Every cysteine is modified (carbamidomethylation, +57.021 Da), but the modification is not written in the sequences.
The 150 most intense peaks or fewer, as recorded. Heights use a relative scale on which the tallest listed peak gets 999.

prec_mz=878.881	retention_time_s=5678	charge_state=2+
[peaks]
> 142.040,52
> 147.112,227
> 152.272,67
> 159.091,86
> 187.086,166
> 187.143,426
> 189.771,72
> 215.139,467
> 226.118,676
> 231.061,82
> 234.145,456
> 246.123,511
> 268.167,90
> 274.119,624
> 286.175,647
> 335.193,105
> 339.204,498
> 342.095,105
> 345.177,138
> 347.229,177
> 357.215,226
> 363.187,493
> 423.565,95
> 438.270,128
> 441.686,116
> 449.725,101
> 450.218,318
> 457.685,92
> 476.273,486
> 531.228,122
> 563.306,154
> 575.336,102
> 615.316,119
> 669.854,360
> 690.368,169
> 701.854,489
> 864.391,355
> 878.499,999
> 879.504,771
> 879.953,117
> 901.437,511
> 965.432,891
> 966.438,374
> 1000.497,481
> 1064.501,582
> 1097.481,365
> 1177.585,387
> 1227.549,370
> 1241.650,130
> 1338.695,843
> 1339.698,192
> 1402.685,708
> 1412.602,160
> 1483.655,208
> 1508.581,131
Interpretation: SWADANNCQFIDSTK
How sure: very high
Modifications: only the fixed ones
Elemental formula: C74H109N21O27S
Theoretical neutral mass: 1755.7522 Da
Backbone bonds with an ion: 7 of 14
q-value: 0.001
Protein: Cell morphology protein (B9G79_07255, A0A1Z3N7D5)
Position in protein: 173-187
Protein's organism: Bdellovibrio bacteriovorus
Fragment ions: 147.112 y1, 159.091 Imm-W, 246.123 a2, 274.119 b2, 335.193 y3, 450.218 y4, 531.228 b5, 563.306 y5, 1412.602 y12, 1483.655 y13
Probably mixed in: DDEGNEMEM[+15.9949]DVIESK [z=2] - 231.061 b2, 234.145 y2, 363.187 y3, 476.273 y4, 575.336 y5, 690.368 y6, 966.438 y8, 1097.481 y9

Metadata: The sample: organism: Bdellovibrio bacteriovorus; material: cells; extract: whole cell extract; method: Q Exactive, HCD, 120 min gradient. Proteolysis was carried out with trypsin. Which fragmentation method? HCD.